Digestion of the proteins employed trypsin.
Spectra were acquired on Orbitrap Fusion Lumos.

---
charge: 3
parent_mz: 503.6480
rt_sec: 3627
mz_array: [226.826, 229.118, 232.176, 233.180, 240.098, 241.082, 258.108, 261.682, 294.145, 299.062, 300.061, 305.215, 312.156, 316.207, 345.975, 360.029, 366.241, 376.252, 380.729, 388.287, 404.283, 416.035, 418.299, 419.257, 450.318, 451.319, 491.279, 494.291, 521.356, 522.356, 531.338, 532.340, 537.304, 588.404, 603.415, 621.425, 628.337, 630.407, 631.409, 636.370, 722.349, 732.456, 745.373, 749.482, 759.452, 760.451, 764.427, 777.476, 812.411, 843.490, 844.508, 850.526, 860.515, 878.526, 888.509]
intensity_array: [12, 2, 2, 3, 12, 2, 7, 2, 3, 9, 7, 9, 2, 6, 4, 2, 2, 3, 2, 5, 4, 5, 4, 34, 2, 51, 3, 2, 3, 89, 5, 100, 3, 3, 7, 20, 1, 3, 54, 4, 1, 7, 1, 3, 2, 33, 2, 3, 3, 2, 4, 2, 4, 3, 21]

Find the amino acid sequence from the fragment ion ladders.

The precursor ion at m/z 503.6480 carries charge 3+, so its neutral mass is 1507.922 Da.

y series, read from the C-terminus, beginning at water plus a proton (19.018):
y1 451.319: +432.301 = K(+304.21)
y2 522.356: +71.037 = A
y3 621.425: +99.069 = V
y4 749.482: +128.057 = Q
y5 878.526: +129.044 = maybe E
Remaining mass between the last y ion and MH+: 630.40 = residues left unassigned

b ions read from the N-terminal end; the starting point is a proton (1.007):
b1 419.257: +418.250 = N with the terminal +304.21
b2 532.340: +113.083 = L/I
b3 631.409: +99.069 = V
b4 760.451: +129.042 = maybe E
b5 888.509: +128.058 = Q
Whole peptide (MH+, less water) minus the last b ion: 602.41 = residues left unassigned

That gives [+304.2071]-NLV[gap 129.042]QVAK[+304.2071]; these steps do not settle the rest. Read L as L or I.

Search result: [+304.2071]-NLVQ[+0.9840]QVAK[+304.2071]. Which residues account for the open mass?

Q[+0.9840] accounts for the 129.042 gap (calc. 129.043).
Peptide mass: 1507.922 Da (calculated).

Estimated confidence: 0.99
Peak identities:
229.118  int. VQ[+0.9840]
258.108  int. Q[+0.9840]Q
261.682  y2^2+
305.215  tag ion
419.257  b1
451.319  y1
522.356  y2
532.340  b2
603.415  a3
621.425  y3
631.409  b3
732.456  y4-17
749.482  y4
760.451  b4
860.515  a5
878.526  y5
888.509  b5